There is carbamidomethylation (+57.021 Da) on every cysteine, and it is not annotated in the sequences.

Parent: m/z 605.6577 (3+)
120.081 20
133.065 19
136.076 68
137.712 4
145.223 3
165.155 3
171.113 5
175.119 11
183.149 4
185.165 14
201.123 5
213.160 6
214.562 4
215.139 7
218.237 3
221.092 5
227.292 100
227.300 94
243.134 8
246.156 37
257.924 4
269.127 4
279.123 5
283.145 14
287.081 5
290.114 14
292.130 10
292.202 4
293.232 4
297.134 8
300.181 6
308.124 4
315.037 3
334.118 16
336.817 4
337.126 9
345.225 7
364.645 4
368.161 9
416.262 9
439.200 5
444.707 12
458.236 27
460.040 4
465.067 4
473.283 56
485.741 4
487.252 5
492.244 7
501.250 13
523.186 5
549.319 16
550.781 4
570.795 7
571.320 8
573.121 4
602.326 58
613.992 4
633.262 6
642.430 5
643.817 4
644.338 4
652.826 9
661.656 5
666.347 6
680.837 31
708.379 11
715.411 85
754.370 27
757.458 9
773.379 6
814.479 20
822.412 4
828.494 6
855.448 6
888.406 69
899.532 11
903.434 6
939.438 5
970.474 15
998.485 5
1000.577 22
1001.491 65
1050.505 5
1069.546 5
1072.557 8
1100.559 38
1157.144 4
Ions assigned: 175.119 (y1 +R); 345.225 (y3 +GL); 416.262 (y4 +A); 473.283 (y5 +G); 602.326 (y6 +E); 715.411 (y7 +L); 814.479 (y8 +V); 644.338 (b6); 773.379 (b7 +E); 888.406 (b8 +D); 444.707 (b8++); 1001.491 (b9 +L); 501.250 (b9++); 1100.559 (b10 +V); 550.781 (b10++); 492.244 (b9-H2O++); 1072.557 (a10)
Peptide: DTRLSAEDLVLEGAGLR
Reliability: 0.99
Modified residues: none
Molecular formula: C76H131N23O28
Calculated monoisotopic mass: 1813.9534 Da
Backbone bonds with an ion: 10 of 16
Protein match: Laminin subunit gamma-1 (LAMC1, P11047)
Position in protein: 587-603
Taxon: Homo sapiens
Residues whose order the peaks leave open: D1-A6, G15-L16
Probable second peptide in the scan: GSYFGYAVDFHIPDAR, charge 3, m/z 605.62; its peaks: 246.156 (y2); 308.124 (b3); 458.236 (y4); 571.320 (y5); 708.379 (y6); 855.448 (y7); 970.474 (y8); 1069.546 (y9)

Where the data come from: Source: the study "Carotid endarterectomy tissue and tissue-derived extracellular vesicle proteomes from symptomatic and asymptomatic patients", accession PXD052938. The analysed material came from Homo sapiens. Proteins were cut into peptides with trypsin. These are HCD spectra acquired on Orbitrap Exploris 480.